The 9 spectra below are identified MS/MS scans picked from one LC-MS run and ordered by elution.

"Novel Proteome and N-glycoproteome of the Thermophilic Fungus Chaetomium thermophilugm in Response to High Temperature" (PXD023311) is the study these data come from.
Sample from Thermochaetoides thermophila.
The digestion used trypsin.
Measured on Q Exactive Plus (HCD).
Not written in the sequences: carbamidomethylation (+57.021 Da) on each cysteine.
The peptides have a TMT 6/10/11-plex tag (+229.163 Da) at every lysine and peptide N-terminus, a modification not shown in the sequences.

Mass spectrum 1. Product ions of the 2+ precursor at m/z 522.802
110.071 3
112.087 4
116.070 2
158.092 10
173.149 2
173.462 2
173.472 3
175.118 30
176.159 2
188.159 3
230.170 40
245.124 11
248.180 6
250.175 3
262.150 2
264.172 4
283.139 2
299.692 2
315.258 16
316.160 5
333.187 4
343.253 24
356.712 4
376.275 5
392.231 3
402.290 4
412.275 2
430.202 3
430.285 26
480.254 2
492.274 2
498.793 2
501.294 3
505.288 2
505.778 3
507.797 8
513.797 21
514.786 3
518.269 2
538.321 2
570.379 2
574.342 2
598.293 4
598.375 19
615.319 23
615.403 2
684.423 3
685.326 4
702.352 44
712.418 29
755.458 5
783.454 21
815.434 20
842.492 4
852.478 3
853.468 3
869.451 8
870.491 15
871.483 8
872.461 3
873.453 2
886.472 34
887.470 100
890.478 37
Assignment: LSPANASR
Reliability: 0.99
Next best: none close
Matched intensity: 57%
Protein's organism: Chaetomium thermophilum
Explained peaks: 112.087 [imm. R-NH3], 158.092 [y1-NH3], 175.118 [y1], 230.170 [tag ion], 245.124 [y2-NH3], 262.150 [y2], 283.139 [int. PAN], 315.258 [a1], 316.160 [y3-NH3], 333.187 [y3], 343.253 [b1], 402.290 [a2], 412.275 [b2-H2O], 430.202 [y4-NH3], 430.285 [b2], 513.797 [prec-H2O++], 518.269 [y5], 570.379 [a4], 598.293 [y6-NH3], 598.375 [b4], 615.319 [y6], 684.423 [a5], 685.326 [y7-NH3], 702.352 [y7], 712.418 [b5], 755.458 [a6], 783.454 [b6], 842.492 [a7], 852.478 [b7-H2O], 853.468 [b7-NH3], 870.491 [b7]

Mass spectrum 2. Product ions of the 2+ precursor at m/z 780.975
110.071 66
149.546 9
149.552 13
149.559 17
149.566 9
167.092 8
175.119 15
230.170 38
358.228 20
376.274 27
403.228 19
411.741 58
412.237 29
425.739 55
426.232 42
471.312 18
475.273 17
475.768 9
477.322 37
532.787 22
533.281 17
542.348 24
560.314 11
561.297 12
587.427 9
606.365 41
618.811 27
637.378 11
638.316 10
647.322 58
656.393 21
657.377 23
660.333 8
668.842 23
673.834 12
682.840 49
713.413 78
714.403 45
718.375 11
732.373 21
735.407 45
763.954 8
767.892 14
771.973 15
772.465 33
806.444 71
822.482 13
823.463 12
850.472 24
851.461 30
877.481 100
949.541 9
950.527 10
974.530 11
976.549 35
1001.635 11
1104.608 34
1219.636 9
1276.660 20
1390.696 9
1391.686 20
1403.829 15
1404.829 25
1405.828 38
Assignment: KALTEASNLR
Reliability: 0.90
Next best: none close
Matched intensity: 9%
Protein's organism: Chaetomium thermophilum
Explained peaks: 175.119 [y1], 230.170 [tag ion], 560.314 [y5], 587.427 [b1], 637.378 [b8++], 771.973 [prec-H2O++], 772.465 [prec-NH3++], 974.530 [y9], 1001.635 [b5]

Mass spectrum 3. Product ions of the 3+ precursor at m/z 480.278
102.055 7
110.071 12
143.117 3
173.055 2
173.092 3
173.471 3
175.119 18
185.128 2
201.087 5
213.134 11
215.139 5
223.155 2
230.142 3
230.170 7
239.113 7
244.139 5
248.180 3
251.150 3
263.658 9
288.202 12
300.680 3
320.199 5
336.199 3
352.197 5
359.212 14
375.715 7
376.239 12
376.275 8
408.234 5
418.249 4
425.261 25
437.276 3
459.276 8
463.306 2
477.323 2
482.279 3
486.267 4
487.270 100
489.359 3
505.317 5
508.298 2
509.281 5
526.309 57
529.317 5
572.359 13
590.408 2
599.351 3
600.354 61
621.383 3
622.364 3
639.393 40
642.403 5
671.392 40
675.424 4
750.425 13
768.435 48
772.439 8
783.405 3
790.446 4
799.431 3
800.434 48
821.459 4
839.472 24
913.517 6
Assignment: EQLAELTHLR
Reliability: 0.99
Next best: none close
Matched intensity: 87%
Protein's organism: Chaetomium thermophilum
Explained peaks: 102.055 [imm. E], 110.071 [imm. H], 173.092 [int. AE-CO], 175.119 [y1], 185.128 [int. LA], 201.087 [int. AE], 213.134 [y3++], 215.139 [int. LT], 223.155 [int. HL-CO], 230.170 [tag ion], 239.113 [int. TH], 251.150 [int. HL], 263.658 [y4++], 288.202 [y2], 320.199 [y5++], 352.197 [int. LTH], 359.212 [b1], 375.715 [y6-H2O++], 408.234 [y3-NH3], 425.261 [y3], 459.276 [a2], 487.270 [b2], 508.298 [y4-H2O], 509.281 [y4-NH3], 526.309 [y4], 572.359 [a3], 600.354 [b3], 621.383 [y5-H2O], 622.364 [y5-NH3], 639.393 [y5], 671.392 [b4], 750.425 [y6-H2O], 768.435 [y6], 772.439 [a5], 783.405 [b5-NH3], 800.434 [b5], 821.459 [y7-H2O], 839.472 [y7], 913.517 [b6]

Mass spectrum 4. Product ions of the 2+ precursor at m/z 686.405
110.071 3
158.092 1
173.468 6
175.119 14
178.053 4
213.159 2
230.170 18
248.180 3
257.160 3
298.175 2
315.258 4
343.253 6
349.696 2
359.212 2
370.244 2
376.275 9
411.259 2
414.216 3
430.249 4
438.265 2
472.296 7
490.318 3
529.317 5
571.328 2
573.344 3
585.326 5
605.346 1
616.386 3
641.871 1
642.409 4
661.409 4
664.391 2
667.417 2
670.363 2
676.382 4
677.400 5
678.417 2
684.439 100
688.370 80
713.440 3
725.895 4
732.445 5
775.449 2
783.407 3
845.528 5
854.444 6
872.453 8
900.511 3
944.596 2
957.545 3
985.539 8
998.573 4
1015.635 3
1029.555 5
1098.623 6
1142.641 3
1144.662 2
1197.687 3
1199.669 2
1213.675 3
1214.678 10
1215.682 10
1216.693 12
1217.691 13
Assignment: LETDPSILVR
Reliability: 0.99
Next best: none close
Matched intensity: 65%
Protein's organism: Chaetomium thermophilum
Explained peaks: 158.092 [y1-NH3], 175.119 [y1], 213.159 [int. LV], 230.170 [tag ion], 257.160 [y2-NH3], 298.175 [int. PSI], 315.258 [a1], 343.253 [b1], 370.244 [y3-NH3], 411.259 [int. PSIL], 472.296 [b2], 573.344 [b3], 667.417 [y6-NH3], 670.363 [b4-H2O], 677.400 [prec-H2O++], 684.439 [y6], 688.370 [b4], 854.444 [b6-H2O], 872.453 [b6], 900.511 [y8], 957.545 [a7], 985.539 [b7], 1029.555 [y9], 1098.623 [b8], 1197.687 [b9]

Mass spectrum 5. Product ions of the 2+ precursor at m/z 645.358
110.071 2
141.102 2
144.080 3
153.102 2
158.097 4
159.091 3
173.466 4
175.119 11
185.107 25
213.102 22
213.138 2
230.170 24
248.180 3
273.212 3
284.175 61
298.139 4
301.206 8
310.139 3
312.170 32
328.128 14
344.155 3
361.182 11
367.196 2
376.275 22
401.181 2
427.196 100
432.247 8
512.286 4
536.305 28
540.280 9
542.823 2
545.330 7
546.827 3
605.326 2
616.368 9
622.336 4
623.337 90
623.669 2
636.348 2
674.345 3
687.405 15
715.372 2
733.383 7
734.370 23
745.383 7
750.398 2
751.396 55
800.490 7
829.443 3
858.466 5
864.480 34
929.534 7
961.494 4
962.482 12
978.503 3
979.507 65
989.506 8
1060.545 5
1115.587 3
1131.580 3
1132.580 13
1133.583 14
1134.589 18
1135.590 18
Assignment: AMIAALEGER
Reliability: 0.90
Next best: none close
Matched intensity: 16%
Protein's organism: Chaetomium thermophilum
Explained peaks: 175.119 [y1], 230.170 [tag ion], 273.212 [a1], 301.206 [b1], 344.155 [y3-NH3], 361.182 [y3], 432.247 [b2], 545.330 [b3], 616.368 [b4], 636.348 [prec-H2O++], 674.345 [y6], 687.405 [b5], 745.383 [y7], 800.490 [b6], 858.466 [y8], 929.534 [b7], 989.506 [y9], 1115.587 [b9]

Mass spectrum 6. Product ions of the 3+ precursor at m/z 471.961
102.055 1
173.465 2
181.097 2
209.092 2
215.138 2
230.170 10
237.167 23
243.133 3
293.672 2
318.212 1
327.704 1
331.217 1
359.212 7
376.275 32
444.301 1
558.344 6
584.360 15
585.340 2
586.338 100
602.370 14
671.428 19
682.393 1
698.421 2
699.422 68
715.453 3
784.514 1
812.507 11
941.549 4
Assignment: ELNILEPK
Reliability: 0.99
Next best: none close
Matched intensity: 97%
Protein's organism: Chaetomium thermophilum
Explained peaks: 102.055 [imm. E], 215.138 [int. LE-CO], 230.170 [tag ion], 237.167 [y2++], 243.133 [int. LE], 331.217 [a1], 359.212 [b1], 376.275 [y1], 444.301 [a2], 558.344 [a3], 584.360 [y3-H2O], 585.340 [y3-NH3], 586.338 [b3], 602.370 [y3], 671.428 [a4], 682.393 [b4-NH3], 698.421 [y4-NH3], 699.422 [b4], 715.453 [y4], 784.514 [a5], 812.507 [b5], 941.549 [b6]

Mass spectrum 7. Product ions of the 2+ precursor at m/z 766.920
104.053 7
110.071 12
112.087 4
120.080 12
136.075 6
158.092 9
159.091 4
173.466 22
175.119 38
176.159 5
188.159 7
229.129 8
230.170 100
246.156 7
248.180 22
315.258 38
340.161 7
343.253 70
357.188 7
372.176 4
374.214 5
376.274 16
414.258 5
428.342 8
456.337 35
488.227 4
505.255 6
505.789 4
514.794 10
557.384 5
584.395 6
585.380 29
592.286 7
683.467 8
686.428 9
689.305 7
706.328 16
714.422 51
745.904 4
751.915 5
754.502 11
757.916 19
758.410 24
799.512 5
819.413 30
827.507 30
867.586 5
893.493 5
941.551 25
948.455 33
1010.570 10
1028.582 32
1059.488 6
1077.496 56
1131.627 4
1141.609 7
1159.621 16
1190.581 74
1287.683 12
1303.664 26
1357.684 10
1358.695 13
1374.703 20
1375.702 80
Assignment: LIEEINSMQAR
Reliability: 0.99
Next best: none close
Matched intensity: 72%
Protein's organism: Chaetomium thermophilum
Explained peaks: 104.053 [imm. M], 112.087 [imm. R-NH3], 158.092 [y1-NH3], 175.119 [y1], 229.129 [y2-NH3], 230.170 [tag ion], 246.156 [y2], 315.258 [a1], 343.253 [b1], 357.188 [y3-NH3], 372.176 [int. IEE], 374.214 [y3], 428.342 [a2], 456.337 [b2], 488.227 [y4-NH3], 505.255 [y4], 557.384 [a3], 585.380 [b3], 592.286 [y5], 686.428 [a4], 689.305 [y6-NH3], 706.328 [y6], 714.422 [b4], 757.916 [prec-H2O++], 758.410 [prec-NH3++], 799.512 [a5], 819.413 [y7], 827.507 [b5], 941.551 [b6], 948.455 [y8], 1010.570 [b7-H2O], 1028.582 [b7], 1059.488 [y9-H2O], 1077.496 [y9], 1131.627 [a8], 1141.609 [b8-H2O], 1159.621 [b8], 1190.581 [y10], 1287.683 [b9]

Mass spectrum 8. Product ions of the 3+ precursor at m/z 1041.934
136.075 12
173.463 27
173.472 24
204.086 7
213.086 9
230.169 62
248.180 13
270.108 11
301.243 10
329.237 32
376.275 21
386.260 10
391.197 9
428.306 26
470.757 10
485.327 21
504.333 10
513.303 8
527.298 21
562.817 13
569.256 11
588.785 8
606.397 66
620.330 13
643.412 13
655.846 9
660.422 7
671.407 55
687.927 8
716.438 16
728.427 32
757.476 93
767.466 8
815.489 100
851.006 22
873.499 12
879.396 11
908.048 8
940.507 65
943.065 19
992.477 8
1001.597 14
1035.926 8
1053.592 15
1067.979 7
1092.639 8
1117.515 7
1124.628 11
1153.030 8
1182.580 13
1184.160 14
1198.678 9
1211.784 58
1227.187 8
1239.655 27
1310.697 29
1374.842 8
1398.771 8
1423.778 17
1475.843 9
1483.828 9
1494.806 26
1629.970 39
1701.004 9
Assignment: VVGWGPDIADALAPTGYPKPGVQK
Reliability: 0.99
Next best: none close
Matched intensity: 78%
Protein's organism: Chaetomium thermophilum
Explained peaks: 136.075 [imm. Y], 213.086 [int. PD], 230.169 [tag ion], 270.108 [int. GPD], 301.243 [a1], 329.237 [b1], 376.275 [y1], 428.306 [b2], 485.327 [b3], 504.333 [y2], 606.397 [y7++], 643.412 [a4], 660.422 [y4], 671.407 [b4], 687.927 [y8++], 716.438 [y9++], 728.427 [b5], 757.476 [y5], 815.489 [y11++], 851.006 [y12++], 873.499 [int. PTGYPK], 940.507 [b7], 943.065 [y14++], 1035.926 [prec-H2O+++], 1053.592 [b8], 1092.639 [y17++], 1124.628 [b9], 1184.160 [b19++], 1198.678 [y19++], 1211.784 [y7], 1227.187 [y20++], 1239.655 [b10], 1310.697 [b11], 1374.842 [y8], 1423.778 [b12], 1494.806 [b13], 1629.970 [y11], 1701.004 [y12]

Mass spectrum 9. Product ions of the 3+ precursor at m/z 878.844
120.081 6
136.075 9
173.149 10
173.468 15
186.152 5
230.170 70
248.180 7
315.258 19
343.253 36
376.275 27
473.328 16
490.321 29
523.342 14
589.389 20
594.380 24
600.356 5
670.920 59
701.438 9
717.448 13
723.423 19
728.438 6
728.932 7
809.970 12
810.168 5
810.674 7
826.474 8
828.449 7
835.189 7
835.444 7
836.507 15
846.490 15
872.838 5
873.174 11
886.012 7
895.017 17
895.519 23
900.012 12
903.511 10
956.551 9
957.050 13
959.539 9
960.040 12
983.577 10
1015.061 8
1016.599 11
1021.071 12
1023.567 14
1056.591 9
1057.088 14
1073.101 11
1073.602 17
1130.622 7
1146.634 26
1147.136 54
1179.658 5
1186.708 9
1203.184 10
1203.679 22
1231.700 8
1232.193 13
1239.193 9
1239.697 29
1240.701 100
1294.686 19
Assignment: IFVQEGIYDKFLEAFK
Reliability: 0.99
Next best: none close
Matched intensity: 70%
Protein's organism: Chaetomium thermophilum
Explained peaks: 120.081 [imm. F], 136.075 [imm. Y], 230.170 [tag ion], 315.258 [a1], 343.253 [b1], 376.275 [y1], 490.321 [b2], 523.342 [y2], 589.389 [b3], 594.380 [y3], 670.920 [y7++], 717.448 [b4], 723.423 [y4], 728.438 [y8++], 809.970 [y9++], 826.474 [b10++], 836.507 [y5], 846.490 [b5], 872.838 [prec-H2O+++], 873.174 [prec-NH3+++], 886.012 [y11-H2O++], 895.017 [y11++], 895.519 [y11++ iso1], 900.012 [b11++], 903.511 [b6], 956.551 [b12++], 957.050 [b12++ iso1], 959.539 [y12++], 960.040 [y12++ iso1], 983.577 [y6], 1015.061 [y13-NH3++], 1016.599 [b7], 1021.071 [b13++], 1023.567 [y13++], 1056.591 [b14++], 1057.088 [b14++ iso1], 1073.101 [y14++], 1073.602 [y14++ iso1], 1146.634 [y15++], 1147.136 [y15++ iso1], 1179.658 [b8], 1294.686 [b9]